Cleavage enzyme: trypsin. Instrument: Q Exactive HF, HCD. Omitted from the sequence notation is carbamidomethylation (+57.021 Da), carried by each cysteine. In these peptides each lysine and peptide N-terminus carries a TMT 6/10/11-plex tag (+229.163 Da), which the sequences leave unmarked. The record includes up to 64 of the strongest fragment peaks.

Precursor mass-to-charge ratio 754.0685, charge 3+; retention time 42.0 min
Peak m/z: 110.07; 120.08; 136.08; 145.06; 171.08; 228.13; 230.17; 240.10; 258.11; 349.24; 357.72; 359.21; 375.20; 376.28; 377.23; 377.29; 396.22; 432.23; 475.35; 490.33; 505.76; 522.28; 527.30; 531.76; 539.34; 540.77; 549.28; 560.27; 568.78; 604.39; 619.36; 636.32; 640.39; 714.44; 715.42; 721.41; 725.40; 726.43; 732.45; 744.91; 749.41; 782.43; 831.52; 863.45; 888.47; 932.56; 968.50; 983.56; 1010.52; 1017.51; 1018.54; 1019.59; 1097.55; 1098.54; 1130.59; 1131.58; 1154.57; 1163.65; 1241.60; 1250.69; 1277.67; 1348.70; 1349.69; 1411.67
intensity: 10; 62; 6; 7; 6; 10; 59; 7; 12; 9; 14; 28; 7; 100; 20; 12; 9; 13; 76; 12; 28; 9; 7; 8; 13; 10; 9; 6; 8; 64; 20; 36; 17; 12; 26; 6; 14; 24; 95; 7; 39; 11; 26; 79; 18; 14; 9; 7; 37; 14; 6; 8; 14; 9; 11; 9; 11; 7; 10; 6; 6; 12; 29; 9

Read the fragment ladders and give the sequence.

The neutral mass of the precursor (m/z 754.0685, 3+) is 2259.184 Da.

Here is the y series, read from the C-terminus and starting from water plus a proton (19.018):
y1 376.28: +357.26 = K(+229.16)
y2 475.35: +99.07 = V
y3 604.39: +129.04 = E
y4 732.45: +128.06 = Q
y5 831.52: +99.07 = V
y6 932.56: +101.04 = T
y7 1019.59: +87.03 = S
y9 1163.65: +144.06 = perhaps G + S (order unknown)
y10 1250.69: +87.04 = S
From the final y ion to the full peptide (MH+): 1009.50 = residues left unassigned

Start at 1.007 (a proton) and follow the b series from the N-terminus:
b1 359.21: +358.20 = E with the terminal +229.16
b2 522.28: +163.07 = Y
b3 636.32: +114.04 = N
b4 749.41: +113.09 = L/I
b5 863.45: +114.04 = N
b6 1010.52: +147.07 = F
b7 1097.55: +87.03 = S
b8 1154.57: +57.02 = G
b9 1241.60: +87.03 = S

Peptide matched to the spectrum: EYNLNFSGSSTVQEVK, computed mass 2259.179 Da. Caveat: nothing in these steps tells L from I.

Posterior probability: 99%
Marked peaks: y1 376.28 | y4 732.45 | b5 863.45 | y2 475.35 | y3 604.39 | immonium F 120.08 | whole tag 230.17 | b4 749.41 | b6 1010.52 | b3 636.32 | b1 359.21 | y5 831.52 | y4-NH3 715.42 | y4-H2O^2 357.72 | b7 1097.55 | y6 932.56 | internal QE 258.11 | y4-H2O 714.44 | b8 1154.57 | precursor^2 1130.59 | internal NL 228.13 | b9 1241.60 | b11-H2O 1411.67 | b2 522.28 | y7 1019.59 | internal SG 145.06 | internal QE-H2O 240.10 | y9 1163.65 | internal LNF 375.20 | immonium Y 136.08 | y10 1250.69 | a4 721.41